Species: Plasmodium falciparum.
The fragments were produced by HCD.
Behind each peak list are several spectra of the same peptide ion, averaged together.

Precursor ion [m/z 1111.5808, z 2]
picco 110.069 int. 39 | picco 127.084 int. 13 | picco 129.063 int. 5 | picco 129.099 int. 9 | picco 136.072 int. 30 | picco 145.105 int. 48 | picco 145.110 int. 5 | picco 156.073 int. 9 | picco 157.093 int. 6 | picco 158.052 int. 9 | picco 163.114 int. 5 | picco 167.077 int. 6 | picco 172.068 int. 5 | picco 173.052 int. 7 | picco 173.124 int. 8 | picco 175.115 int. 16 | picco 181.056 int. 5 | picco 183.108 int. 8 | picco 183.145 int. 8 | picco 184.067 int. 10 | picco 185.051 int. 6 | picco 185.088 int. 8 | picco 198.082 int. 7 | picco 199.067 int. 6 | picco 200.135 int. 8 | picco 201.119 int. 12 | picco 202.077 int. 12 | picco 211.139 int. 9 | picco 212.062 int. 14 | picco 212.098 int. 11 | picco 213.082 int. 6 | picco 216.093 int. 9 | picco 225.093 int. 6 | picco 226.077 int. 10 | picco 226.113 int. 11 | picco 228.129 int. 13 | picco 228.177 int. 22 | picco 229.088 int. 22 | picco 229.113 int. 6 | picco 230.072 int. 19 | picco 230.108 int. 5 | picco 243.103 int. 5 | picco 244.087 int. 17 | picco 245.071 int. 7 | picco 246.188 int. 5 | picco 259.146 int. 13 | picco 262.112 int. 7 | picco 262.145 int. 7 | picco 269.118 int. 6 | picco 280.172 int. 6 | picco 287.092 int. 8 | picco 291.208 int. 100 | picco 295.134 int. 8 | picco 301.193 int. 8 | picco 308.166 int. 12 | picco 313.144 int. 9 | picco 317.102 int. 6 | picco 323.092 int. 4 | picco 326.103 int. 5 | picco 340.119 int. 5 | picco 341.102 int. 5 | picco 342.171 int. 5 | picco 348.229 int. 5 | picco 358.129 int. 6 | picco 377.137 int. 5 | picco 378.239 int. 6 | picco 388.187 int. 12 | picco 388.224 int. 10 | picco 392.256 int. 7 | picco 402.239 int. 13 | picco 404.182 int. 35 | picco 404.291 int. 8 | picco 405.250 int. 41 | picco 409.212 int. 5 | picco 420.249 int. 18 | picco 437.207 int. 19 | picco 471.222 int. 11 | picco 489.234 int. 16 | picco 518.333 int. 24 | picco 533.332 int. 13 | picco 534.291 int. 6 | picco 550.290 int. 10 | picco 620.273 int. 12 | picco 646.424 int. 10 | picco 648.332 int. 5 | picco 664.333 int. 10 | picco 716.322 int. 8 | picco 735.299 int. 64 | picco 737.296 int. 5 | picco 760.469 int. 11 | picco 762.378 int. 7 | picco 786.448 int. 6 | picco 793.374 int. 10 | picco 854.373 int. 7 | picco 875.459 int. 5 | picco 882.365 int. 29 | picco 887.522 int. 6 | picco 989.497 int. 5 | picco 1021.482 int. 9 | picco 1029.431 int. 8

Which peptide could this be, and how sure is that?
(itraq4)-YELNELDVINLNNNEK(itraq4)
ID confidence: very strong, 99%

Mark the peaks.
  136.072 imm(Y)
  145.105 cleaved tag
  280.172 a1
  291.208 y1
  308.166 b1
  402.239 y2-H2O
  409.212 a2
  420.249 y2
  437.207 b2
  534.291 y3
  550.290 b3
  648.332 y4
  664.333 b4
  762.378 y5
  793.374 b5
  875.459 y6
  989.497 y7
  1021.482 b7

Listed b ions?
b1, b2, b3, b4, b5 and b7.

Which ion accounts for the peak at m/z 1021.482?
The peak at m/z 1021.482 belongs to b7, i.e. the first 7 residues (YELNELD), charge 1+.